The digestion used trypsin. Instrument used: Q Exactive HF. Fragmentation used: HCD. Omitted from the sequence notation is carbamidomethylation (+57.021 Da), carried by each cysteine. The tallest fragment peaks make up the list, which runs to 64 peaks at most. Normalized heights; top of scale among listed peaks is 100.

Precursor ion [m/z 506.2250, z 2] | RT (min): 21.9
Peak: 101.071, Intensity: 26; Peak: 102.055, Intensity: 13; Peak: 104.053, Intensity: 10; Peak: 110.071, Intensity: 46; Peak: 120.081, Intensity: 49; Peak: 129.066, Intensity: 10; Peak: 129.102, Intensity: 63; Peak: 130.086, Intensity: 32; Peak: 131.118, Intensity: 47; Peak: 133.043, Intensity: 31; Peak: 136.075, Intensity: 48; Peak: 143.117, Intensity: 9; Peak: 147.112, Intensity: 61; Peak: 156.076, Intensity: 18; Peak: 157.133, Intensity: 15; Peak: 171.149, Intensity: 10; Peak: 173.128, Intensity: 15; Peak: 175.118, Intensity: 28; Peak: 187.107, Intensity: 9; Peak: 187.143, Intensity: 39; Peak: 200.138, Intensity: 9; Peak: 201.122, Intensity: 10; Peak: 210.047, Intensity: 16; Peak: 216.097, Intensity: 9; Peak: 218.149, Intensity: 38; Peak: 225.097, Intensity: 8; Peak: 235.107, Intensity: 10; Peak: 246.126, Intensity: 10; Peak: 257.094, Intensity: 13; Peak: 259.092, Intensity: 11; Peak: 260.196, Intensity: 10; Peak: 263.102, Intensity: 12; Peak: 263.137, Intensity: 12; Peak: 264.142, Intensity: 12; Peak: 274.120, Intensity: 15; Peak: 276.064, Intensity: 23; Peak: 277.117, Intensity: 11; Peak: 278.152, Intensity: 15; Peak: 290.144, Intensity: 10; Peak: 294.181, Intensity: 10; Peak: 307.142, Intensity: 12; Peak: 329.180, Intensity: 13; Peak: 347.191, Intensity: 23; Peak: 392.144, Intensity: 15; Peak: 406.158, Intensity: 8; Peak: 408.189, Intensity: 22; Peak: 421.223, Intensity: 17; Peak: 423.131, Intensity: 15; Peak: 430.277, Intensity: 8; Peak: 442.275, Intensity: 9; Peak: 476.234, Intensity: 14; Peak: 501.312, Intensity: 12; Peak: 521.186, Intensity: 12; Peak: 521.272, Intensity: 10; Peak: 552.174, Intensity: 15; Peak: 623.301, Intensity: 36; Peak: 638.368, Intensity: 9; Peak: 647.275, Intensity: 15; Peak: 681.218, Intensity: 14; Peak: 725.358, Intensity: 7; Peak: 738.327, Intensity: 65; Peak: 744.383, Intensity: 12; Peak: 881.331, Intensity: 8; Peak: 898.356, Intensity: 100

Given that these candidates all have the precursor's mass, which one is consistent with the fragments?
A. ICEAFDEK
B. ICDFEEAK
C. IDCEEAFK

Which one? B, ICDFEEAK.

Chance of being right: 0.99
Annotated peaks: 147.112: y1; 218.149: y2; 347.191: y3; 476.234: y4; 623.301: y5; 738.327: y6; 898.356: y7; 274.120: b2; 129.102: y1-18; 130.086: y1-17; 200.138: y2-18; 201.122: y2-17; 329.180: y3-18; 881.331: y7-17; 246.126: a2; 392.144: int(DFE); 406.158: int(FEE); 423.131: int(CDF); 521.186: int(DFEE); 552.174: int(CDFE); 102.055: immonium E; 120.081: immonium F; 133.043: immonium C(cam)